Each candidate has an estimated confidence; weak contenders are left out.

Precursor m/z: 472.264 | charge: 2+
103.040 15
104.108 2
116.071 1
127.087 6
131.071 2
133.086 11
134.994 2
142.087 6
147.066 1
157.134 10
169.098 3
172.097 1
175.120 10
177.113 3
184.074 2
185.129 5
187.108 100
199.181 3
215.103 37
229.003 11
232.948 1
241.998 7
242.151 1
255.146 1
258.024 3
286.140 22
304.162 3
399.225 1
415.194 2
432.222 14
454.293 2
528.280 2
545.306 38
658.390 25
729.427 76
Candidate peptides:
1. DVALLQER (confidence 0.50)
2. DVAILQER (confidence 0.50)
Ions assigned for the first candidate: 157.134: internal AL-CO, 175.120: y1, 185.129: internal AL, 187.108: a2, 215.103: b2, 242.151: internal LQ, 286.140: b3, 304.162: y2, 399.225: b4, 415.194: y3-NH3, 432.222: y3, 528.280: y4-NH3, 545.306: y4, 658.390: y5, 729.427: y6

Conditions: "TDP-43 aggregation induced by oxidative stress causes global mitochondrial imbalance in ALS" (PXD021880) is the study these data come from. This one is from Mus musculus. The peptides result from digestion with trypsin. Analysis was carried out on Q Exactive HF. Fragment m/z values are singly charged equivalents where a charge could be assigned, and as recorded otherwise.